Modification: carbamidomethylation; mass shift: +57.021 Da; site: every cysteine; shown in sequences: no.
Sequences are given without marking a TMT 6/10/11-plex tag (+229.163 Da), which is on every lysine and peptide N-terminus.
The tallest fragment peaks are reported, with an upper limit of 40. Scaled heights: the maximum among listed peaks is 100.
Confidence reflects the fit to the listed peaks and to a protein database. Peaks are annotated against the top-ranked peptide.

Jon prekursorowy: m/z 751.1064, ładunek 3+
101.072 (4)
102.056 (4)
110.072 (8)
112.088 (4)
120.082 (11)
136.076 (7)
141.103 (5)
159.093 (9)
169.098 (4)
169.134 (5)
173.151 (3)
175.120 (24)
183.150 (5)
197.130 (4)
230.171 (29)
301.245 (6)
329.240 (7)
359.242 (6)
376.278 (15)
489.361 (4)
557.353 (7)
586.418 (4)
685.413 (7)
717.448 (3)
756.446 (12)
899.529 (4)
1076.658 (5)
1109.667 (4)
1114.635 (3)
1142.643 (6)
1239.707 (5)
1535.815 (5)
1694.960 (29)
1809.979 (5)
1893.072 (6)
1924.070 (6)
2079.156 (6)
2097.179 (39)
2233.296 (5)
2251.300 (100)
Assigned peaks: -
Putative peptide: no confident match
Neutral mass: 2250.297 Da

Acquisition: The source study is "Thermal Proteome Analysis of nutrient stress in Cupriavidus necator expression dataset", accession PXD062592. This sample is of Cupriavidus necator H16 origin. Conditions of this sample: strain: H16; material: cells. The peptides result from digestion with trypsin. Measurements were performed with Q Exactive as the instrument. Charge deconvolution was applied to those fragments whose charge was readable.